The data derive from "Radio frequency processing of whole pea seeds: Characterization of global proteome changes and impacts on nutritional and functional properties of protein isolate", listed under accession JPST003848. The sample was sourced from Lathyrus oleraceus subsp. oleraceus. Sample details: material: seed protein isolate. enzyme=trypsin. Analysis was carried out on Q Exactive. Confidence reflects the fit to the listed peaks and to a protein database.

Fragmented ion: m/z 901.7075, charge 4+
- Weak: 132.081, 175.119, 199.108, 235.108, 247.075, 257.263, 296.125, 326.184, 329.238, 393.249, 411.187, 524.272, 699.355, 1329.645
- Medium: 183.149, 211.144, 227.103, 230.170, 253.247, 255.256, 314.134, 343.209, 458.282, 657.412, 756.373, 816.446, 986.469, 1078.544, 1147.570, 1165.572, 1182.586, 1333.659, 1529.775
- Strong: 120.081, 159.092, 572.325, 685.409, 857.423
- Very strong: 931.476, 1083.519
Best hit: [TMT6plex]-VENIMDFSWSPTDPIISLFVPETGGGNQPAR - 99%
Modifications: a TMT 6/10/11-plex tag on the N-terminus | Precursor mass error: +2.5 ppm | Explained intensity: 92% | Bonds covered: 18 of 30 | From protein: Eukaryotic translation initiation factor 3 subunit B (KIW84_051174, A0A9D4WLU4) | Location: 361-391 | Residues whose order the peaks leave open: W9-I16, S17-L18, G25-Q28, P29-A30
Peak assignments: 120.081: imm. F; 159.092: imm. W; 175.119: y1; 183.149: int. PI-CO; 199.108: int. PT; 211.144: int. PI; 227.103: int. PE; 230.170: cleaved tag; 235.108: int. FS; 247.075: int. MD; 296.125: int. PTD-H2O; 314.134: int. PTD; 326.184: y3-NH3; 329.238: b1; 343.209: y3; 411.187: int. PTDP; 458.282: b2; 524.272: int. PTDPI; 572.325: b3; 657.412: a4; 685.409: b4; 699.355: y7; 756.373: y8; 816.446: b5; 857.423: y9; 931.476: b6; 986.469: y10; 1078.544: b7; 1083.519: y11; 1147.570: b8-H2O; 1165.572: b8; 1182.586: y12; 1329.645: y13; 1529.775: y15